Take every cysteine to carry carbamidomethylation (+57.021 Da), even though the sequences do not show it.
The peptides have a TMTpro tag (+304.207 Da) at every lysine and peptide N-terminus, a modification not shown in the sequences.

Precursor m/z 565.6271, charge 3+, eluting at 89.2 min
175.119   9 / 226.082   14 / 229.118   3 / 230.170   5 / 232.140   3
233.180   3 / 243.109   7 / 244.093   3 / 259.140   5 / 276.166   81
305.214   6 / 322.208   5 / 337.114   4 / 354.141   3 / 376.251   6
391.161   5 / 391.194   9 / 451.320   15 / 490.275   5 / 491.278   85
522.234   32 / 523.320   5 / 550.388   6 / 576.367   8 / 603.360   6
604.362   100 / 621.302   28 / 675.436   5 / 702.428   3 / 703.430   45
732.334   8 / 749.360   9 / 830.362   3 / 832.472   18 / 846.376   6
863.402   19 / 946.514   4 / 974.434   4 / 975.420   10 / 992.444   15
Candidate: ADIVENQVMDTR
Match confidence: 0.99
PTMs: only the fixed ones | Formula: C64[13C]7H120N18[15N]2O25S | Mass error: -2.1 ppm | Share of listed intensity explained: 88% | Taxon: Mus musculus | Observed mass: 1693.859 Da
Peak annotations: 175.119 -> y1, 226.082 -> internal-EN-H2O, 229.118 -> internal-DI, 243.109 -> internal-NQ, 244.093 -> internal-EN, 259.140 -> y2-NH3, 276.166 -> y2, 305.214 -> tag ion, 376.251 -> b1, 391.194 -> y3, 491.278 -> b2, 522.234 -> y4, 576.367 -> a3, 604.362 -> b3, 621.302 -> y5, 675.436 -> a4, 703.430 -> b4, 732.334 -> y6-NH3, 749.360 -> y6, 832.472 -> b5, 846.376 -> y7-NH3, 863.402 -> y7, 946.514 -> b6, 974.434 -> y8-H2O, 975.420 -> y8-NH3, 992.444 -> y8

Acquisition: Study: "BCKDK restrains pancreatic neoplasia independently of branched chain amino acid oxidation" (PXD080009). The biological material was derived from Mus musculus. Sample conditions: material: pancreas tissue; extract: phosphopeptide enrichment (Fe-NTA). The peptides come from proteins digested with trypsin. MS instrument: Orbitrap Fusion Lumos | fragmentation: HCD.